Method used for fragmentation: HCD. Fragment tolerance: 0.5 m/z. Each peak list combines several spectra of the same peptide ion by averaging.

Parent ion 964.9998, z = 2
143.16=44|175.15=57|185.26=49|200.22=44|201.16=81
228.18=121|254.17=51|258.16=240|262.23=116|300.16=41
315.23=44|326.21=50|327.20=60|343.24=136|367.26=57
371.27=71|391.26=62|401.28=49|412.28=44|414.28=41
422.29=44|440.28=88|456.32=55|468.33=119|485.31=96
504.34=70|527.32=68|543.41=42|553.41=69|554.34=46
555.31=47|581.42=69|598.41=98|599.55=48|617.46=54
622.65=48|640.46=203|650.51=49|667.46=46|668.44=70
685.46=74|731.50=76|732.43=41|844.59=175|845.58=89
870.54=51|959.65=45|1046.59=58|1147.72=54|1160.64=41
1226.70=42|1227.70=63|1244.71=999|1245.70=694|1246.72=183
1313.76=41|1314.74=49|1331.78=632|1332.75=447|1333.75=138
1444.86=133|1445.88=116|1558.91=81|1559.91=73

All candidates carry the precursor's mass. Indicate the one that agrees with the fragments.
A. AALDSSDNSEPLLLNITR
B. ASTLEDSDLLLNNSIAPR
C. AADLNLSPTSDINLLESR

C fits best. b and y ions matched to peaks: 5 for A, 5 for B and 21 for C.

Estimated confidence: almost certain
Interpreted peaks: [(175.15, "y1"), (262.23, "y2"), (391.26, "y3"), (504.34, "y4"), (617.46, "y5"), (731.50, "y6"), (844.59, "y7"), (959.65, "y8"), (1046.59, "y9"), (1147.72, "y10"), (1244.71, "y11"), (1331.78, "y12"), (1444.86, "y13"), (1558.91, "y14"), (143.16, "b2"), (258.16, "b3"), (371.27, "b4"), (485.31, "b5"), (598.41, "b6"), (685.46, "b7"), (1226.70, "y11-H2O"), (1227.70, "y11-NH3"), (1313.76, "y12-H2O"), (1314.74, "y12-NH3"), (468.33, "b5-NH3"), (581.42, "b6-NH3"), (667.46, "b7-H2O"), (668.44, "b7-NH3"), (343.24, "a4"), (599.55, "b6 13C"), (732.43, "y6 13C"), (845.58, "y7 13C"), (1245.70, "y11 13C"), (1332.75, "y12 13C"), (1445.88, "y13 13C"), (1559.91, "y14 13C")]